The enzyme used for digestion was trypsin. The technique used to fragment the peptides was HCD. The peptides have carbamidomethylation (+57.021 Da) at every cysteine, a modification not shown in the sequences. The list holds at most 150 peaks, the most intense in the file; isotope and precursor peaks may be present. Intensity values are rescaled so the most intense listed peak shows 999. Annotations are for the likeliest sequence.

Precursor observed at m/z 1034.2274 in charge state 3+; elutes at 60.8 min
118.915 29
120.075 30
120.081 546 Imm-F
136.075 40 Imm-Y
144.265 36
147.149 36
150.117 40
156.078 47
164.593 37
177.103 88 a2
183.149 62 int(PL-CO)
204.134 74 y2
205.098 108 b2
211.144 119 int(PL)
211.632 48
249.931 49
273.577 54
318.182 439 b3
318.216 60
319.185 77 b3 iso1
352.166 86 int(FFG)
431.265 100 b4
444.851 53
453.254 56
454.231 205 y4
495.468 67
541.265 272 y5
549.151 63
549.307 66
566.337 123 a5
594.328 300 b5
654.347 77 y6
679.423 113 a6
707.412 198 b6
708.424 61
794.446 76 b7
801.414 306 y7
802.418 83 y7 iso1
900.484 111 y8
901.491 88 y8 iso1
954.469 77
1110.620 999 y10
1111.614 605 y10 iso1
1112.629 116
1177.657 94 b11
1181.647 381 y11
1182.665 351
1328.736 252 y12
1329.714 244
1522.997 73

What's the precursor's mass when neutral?
3099.660 Da = 3 × (m/z − 1.00728).

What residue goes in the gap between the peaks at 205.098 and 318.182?
The gap comes to 113.084. The residue that fits is leucine or isoleucine (L/I), residue mass 113.084.

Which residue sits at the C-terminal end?
Lysine, written K.

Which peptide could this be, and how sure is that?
{"GFLLYLSGNVIMFFGLFAPLVFLSSYGK": "near certain, 99%"}

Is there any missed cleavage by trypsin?
The peptide contains none.